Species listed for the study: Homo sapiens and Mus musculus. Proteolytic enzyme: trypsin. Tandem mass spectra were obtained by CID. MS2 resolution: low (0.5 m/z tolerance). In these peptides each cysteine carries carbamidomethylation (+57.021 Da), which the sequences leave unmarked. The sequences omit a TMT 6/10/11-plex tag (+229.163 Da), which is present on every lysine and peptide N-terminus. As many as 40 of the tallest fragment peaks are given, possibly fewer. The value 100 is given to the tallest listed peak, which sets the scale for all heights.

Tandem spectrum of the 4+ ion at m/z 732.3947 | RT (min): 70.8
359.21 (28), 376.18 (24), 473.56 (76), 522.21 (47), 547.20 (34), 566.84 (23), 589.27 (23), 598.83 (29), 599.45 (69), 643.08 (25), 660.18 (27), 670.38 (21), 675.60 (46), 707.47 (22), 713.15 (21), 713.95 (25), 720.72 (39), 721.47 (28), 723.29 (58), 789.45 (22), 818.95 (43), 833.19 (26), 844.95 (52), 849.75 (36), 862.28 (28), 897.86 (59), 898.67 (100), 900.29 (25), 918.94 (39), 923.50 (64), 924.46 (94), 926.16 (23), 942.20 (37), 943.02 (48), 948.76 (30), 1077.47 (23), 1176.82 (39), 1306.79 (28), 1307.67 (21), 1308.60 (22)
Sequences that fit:
* DAMLENQTPELFQDVNKPK + a sodium ion in place of a proton (+21.982 Da) (site open)	90%
Explained peaks: 359.21 y1-NH3; 376.18 y1; 473.56 y2; 522.21 y5++; 547.20 b3; 566.84 y10+++ or b8++; 660.18 b4; 675.60 y13+++; 789.45 b5; 849.75 y10++; 897.86 y11++; 942.20 b14++; 948.76 y12++; 1308.60 y7